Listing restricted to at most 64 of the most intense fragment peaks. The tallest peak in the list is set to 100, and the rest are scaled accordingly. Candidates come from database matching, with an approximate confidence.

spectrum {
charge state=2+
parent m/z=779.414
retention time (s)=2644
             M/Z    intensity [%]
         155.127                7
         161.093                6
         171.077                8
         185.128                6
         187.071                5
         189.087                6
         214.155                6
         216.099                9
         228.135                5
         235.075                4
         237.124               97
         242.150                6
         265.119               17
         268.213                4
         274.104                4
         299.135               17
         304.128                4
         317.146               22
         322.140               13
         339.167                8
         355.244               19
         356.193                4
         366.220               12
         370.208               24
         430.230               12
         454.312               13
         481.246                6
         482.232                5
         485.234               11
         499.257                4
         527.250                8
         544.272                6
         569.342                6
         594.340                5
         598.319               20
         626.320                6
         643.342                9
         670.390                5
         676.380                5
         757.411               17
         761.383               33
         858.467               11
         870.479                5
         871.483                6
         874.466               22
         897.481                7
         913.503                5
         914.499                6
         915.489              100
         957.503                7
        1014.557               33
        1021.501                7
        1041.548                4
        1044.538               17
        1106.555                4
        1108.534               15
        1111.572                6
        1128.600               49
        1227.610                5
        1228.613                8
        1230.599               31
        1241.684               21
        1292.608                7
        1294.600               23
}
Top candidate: TSQLNVGTSTDVSLK[+8.0142]
Confidence: confident, 99%
Could also be: none
Mods: a heavy SILAC label on K15 | Elemental formula: C58[13C]6H112N16[15N]2O26 | Calculated monoisotopic mass: 1556.8137 Da | Bond coverage: 12 of 14 | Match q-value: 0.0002 | Protein: Filamin-C (FLNC, Q14315) | Position in protein: 1954-1968 | Organism: Homo sapiens | Neutral mass: 1556.813 Da
Ions assigned: {"y9+": 915.49, "y11+": 1128.60, "y10+": 1014.56, "y7-H2O++": 370.21, "b3+": 317.15, "y12+": 1241.68, "y3+": 355.24, "b3-H2O+": 299.14, "y4+": 454.31, "b4+": 430.23, "y8+": 858.47, "b6+": 643.34, "internal-SQ": 216.10, "b2-H2O+": 171.08, "b5-NH3+": 527.25, "y1+": 155.13, "y9-H2O+": 897.48, "b2+": 189.09, "internal-QL": 242.15, "internal-QL-CO": 214.16, "y11-NH3+": 1111.57, "a2+": 161.09, "b6-NH3+": 626.32, "y5+": 569.34, "b5+": 544.27, "internal-LN": 228.14, "y6+": 670.39, "internal-QLN": 356.19, "y2+": 268.21}

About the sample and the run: Sample species: Homo sapiens. Sample details: strain: HAP1; material: cells; dose: 5 µM; time: 4 hours; extract: diGly (ubiquitin remnant) peptide enrichment. Proteolytic enzyme: trypsin. Setup: Q Exactive Plus, HCD.